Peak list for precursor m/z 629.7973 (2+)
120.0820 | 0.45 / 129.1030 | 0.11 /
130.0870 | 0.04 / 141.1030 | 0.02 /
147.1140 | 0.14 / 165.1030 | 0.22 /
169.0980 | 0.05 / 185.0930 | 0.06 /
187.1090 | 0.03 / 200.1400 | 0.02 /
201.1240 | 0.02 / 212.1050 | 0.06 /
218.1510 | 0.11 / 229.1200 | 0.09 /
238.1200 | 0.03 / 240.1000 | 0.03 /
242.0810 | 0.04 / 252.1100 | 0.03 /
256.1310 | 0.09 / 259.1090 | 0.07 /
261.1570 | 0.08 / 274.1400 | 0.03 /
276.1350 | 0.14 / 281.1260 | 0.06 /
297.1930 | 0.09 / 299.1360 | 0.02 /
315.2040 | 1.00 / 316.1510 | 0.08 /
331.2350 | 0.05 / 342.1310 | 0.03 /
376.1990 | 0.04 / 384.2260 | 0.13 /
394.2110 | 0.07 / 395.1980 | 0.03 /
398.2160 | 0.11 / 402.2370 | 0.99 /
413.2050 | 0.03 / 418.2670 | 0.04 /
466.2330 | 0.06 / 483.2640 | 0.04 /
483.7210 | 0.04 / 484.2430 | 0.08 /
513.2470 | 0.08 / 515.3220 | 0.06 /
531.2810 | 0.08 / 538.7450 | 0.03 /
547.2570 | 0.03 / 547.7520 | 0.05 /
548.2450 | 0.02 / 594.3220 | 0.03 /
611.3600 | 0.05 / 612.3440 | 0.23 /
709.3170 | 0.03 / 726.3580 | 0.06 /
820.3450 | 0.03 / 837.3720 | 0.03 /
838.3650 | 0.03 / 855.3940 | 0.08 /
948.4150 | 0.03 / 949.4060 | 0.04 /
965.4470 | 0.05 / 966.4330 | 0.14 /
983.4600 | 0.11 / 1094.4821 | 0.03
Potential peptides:
* FQQENVDHNK (99%)
PTMs: none
Chemical formula: C53H79N17O19
Precursor error: +4.9 ppm
Intensity explained: 30%
Backbone bonds with an ion: 7 of 9
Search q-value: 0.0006
Observed mass: 1257.580 Da
Order not fixed by the main ion series: F1-Q2, N5-V6
Fragment assignments:
120.0820 | 0.45 = imm. F / 129.1030 | 0.11 = y1-H2O /
130.0870 | 0.04 = y1-NH3 / 141.1030 | 0.02 = unknown /
147.1140 | 0.14 = y1 / 165.1030 | 0.22 = unknown /
169.0980 | 0.05 = unknown / 185.0930 | 0.06 = unknown /
187.1090 | 0.03 = unknown / 200.1400 | 0.02 = unknown /
201.1240 | 0.02 = unknown / 212.1050 | 0.06 = unknown /
218.1510 | 0.11 = unknown / 229.1200 | 0.09 = unknown /
238.1200 | 0.03 = unknown / 240.1000 | 0.03 = unknown /
242.0810 | 0.04 = unknown / 252.1100 | 0.03 = unknown /
256.1310 | 0.09 = unknown / 259.1090 | 0.07 = b2-NH3 /
261.1570 | 0.08 = y2 / 274.1400 | 0.03 = unknown /
276.1350 | 0.14 = b2 / 281.1260 | 0.06 = unknown /
297.1930 | 0.09 = unknown / 299.1360 | 0.02 = unknown /
315.2040 | 1.00 = unknown / 316.1510 | 0.08 = unknown /
331.2350 | 0.05 = unknown / 342.1310 | 0.03 = unknown /
376.1990 | 0.04 = a3 / 384.2260 | 0.13 = unknown /
394.2110 | 0.07 = unknown / 395.1980 | 0.03 = unknown /
398.2160 | 0.11 = y3 / 402.2370 | 0.99 = unknown /
413.2050 | 0.03 = unknown / 418.2670 | 0.04 = unknown /
466.2330 | 0.06 = unknown / 483.2640 | 0.04 = unknown /
483.7210 | 0.04 = y8-NH3++ / 484.2430 | 0.08 = unknown /
513.2470 | 0.08 = y4 / 515.3220 | 0.06 = unknown /
531.2810 | 0.08 = unknown / 538.7450 | 0.03 = unknown /
547.2570 | 0.03 = y9-H2O++ / 547.7520 | 0.05 = y9-NH3++ /
548.2450 | 0.02 = unknown / 594.3220 | 0.03 = unknown /
611.3600 | 0.05 = unknown / 612.3440 | 0.23 = unknown /
709.3170 | 0.03 = unknown / 726.3580 | 0.06 = y6 /
820.3450 | 0.03 = unknown / 837.3720 | 0.03 = unknown /
838.3650 | 0.03 = y7-NH3 / 855.3940 | 0.08 = y7 /
948.4150 | 0.03 = unknown / 949.4060 | 0.04 = unknown /
965.4470 | 0.05 = y8-H2O / 966.4330 | 0.14 = y8-NH3 /
983.4600 | 0.11 = y8 / 1094.4821 | 0.03 = b9-H2O

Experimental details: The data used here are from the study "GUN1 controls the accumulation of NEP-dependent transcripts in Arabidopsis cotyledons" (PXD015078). Sample from Arabidopsis thaliana. Recorded for this sample: strain: Col-0; genotype: wild type; material: seedlings (cotyledons); treatment: lincomycin; time: 6 days after sowing; extract: soluble protein fraction. The digestion used trypsin. MS instrument: Q Exactive.